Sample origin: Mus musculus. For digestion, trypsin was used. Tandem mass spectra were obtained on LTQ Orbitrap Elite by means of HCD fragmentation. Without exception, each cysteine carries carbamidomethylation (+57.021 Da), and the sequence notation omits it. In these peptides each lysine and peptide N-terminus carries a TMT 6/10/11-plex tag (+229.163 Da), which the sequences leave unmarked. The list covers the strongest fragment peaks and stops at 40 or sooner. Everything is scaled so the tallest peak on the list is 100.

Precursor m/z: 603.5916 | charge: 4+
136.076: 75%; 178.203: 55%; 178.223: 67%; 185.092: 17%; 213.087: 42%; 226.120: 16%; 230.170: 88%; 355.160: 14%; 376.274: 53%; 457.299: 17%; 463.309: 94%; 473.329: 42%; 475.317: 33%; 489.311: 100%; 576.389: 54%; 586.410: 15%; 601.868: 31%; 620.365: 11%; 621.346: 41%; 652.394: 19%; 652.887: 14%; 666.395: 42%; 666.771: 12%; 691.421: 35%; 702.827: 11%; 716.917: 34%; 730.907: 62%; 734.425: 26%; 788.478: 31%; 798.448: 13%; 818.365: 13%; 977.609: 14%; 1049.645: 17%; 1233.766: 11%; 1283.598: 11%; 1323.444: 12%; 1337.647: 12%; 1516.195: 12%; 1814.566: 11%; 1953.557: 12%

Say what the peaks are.
y1 +K 376.274 | y2 +S 463.309 | y3 +L 576.389 | y4 +D 691.421 | y5 +P 788.478 | b2 +LN 457.299 | b3 +Y 620.365 | b4 +K 977.609 | b4++ 489.311 | b6++ +PQ 601.868 | b7++ +E 666.395 | b8++ +E 730.907 | int. PD-CO 185.092 | int. PD 213.087 | int. PQ 226.120 | int. PQE 355.160 | immonium Y 136.076 | intact tag 230.170

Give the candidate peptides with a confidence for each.
LNYKPQEEYPDLSK (prob. 99%)